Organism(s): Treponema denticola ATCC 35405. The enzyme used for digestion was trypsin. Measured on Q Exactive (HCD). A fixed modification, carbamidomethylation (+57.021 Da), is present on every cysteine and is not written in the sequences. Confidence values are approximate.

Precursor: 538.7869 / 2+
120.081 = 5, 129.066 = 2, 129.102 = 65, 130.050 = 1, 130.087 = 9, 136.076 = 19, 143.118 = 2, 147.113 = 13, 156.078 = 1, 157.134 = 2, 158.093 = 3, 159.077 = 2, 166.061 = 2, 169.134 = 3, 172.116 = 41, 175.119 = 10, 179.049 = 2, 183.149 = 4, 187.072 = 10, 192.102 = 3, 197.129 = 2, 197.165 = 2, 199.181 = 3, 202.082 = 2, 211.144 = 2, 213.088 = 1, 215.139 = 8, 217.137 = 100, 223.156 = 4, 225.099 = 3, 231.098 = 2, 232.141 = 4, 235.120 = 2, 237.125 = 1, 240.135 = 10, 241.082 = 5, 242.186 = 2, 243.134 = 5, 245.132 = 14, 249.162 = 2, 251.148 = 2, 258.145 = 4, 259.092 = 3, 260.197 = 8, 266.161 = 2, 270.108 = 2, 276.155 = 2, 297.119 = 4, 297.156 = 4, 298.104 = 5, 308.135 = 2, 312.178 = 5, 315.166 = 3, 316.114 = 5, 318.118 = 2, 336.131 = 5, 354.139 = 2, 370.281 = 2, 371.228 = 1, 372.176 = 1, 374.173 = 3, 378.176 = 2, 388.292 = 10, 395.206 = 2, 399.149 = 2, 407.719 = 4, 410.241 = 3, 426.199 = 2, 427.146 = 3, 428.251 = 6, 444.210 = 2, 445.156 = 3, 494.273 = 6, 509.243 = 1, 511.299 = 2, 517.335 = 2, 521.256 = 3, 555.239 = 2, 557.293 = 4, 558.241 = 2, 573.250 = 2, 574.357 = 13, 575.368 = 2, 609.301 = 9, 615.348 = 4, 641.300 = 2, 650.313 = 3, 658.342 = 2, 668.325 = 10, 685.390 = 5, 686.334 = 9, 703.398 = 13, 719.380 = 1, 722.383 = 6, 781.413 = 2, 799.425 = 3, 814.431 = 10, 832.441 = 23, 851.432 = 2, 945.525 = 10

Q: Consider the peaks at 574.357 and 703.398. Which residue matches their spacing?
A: The step is 129.041; glutamate (E) has residue mass 129.043 and matches it.

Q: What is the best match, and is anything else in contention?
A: MLEEGEKLK - very high

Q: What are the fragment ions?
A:
m/z 217.137: a2
m/z 129.102: y1-H2O
m/z 832.441: y7
m/z 245.132: b2
m/z 703.398: y6
m/z 147.113: y1
m/z 574.357: y5
m/z 388.292: y3
m/z 945.525: y8
m/z 814.431: y7-H2O
m/z 130.087: y1-NH3
m/z 260.197: y2
m/z 428.251: GEKL internal
m/z 316.114: EEG internal
m/z 298.104: EEG-H2O internal
m/z 685.390: y6-H2O
m/z 407.719: y7-H2O++
m/z 297.156: GEK-H2O internal
m/z 374.173: b3
m/z 315.166: GEK internal
m/z 445.156: EEGE internal
m/z 242.186: y2-H2O
m/z 444.210: EGEK internal
m/z 517.335: y4
m/z 370.281: y3-H2O
m/z 371.228: EKL internal
m/z 372.176: LEE internal

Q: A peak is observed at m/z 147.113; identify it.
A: It is y1 at m/z 147.113: the last residue (K), charge 1+.

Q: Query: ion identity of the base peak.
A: m/z 217.137 represents a2, namely the first 2 residues (ML), charge 1+, minus CO.

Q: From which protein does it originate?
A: Formiminotransferase-cyclodeaminase family protein (TDE_0046, Q73RN9), residues 193 to 201.

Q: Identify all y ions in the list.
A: y1, y2, y3, y4, y5, y6, y7 and y8.